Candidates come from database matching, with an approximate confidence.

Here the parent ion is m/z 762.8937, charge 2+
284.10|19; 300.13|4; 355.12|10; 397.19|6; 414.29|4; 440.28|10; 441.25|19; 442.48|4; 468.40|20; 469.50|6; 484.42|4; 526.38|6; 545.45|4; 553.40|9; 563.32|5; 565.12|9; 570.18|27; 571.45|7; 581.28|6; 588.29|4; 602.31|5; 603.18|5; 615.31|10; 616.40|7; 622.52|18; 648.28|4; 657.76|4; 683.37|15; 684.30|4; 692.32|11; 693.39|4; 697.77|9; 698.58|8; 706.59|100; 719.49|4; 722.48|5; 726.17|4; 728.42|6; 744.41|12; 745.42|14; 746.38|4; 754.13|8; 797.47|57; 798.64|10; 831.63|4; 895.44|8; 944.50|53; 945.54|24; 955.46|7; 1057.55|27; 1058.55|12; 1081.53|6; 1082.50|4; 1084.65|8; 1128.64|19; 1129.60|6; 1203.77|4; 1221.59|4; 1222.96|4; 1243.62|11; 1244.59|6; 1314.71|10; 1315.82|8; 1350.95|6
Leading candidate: IPADALFNIEHER - 99%
Modifications: none
Molecular formula: C68H105N19O21
Matched intensity: 71%
Bond coverage: 11 of 12
Source protein: Amphi-Trp domain-containing protein (MXAN_2736, Q1D8S0)
Residues: 50-62
Protein's organism: Myxococcus xanthus
Order not shown by the fragments: E12-R13
Annotated peaks: {"b4": 397.19, "a5": 440.28, "y3": 441.25, "b5": 468.40, "b5 M+1": 469.50, "a6 or y4-17": 553.40, "b6-18": 563.32, "y9^2+": 565.12, "y4": 570.18, "b6": 581.28, "y10^2+": 622.52, "y11^2+": 657.76, "y5": 683.37, "y5 M+1": 684.30, "y12^2+": 706.59, "b7": 728.42, "y6": 797.47, "y6 M+1": 798.64, "y7": 944.50, "y7 M+1": 945.54, "b9": 955.46, "y8": 1057.55, "y8 M+1": 1058.55, "b10": 1084.65, "y9": 1128.64, "y9 M+1": 1129.60, "b11-18": 1203.77, "b11": 1221.59, "y10": 1243.62, "y10 M+1": 1244.59, "y11": 1314.71, "y11 M+1": 1315.82}

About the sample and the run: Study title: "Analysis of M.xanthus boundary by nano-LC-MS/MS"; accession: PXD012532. Sampled organism(s): Myxococcus xanthus DK 1622. Conditions of this sample: strain: DK1622; material: colony cells from interaction zone; medium: CTT agar (1.5%); pairing: wild type with wild type (non-boundary); genotype: wild type. Proteins were cut into peptides with trypsin. Peptides were fragmented with CID and the spectra were recorded on LTQ Orbitrap Velos. Fragment masses are of low resolution, good to about 0.5 m/z.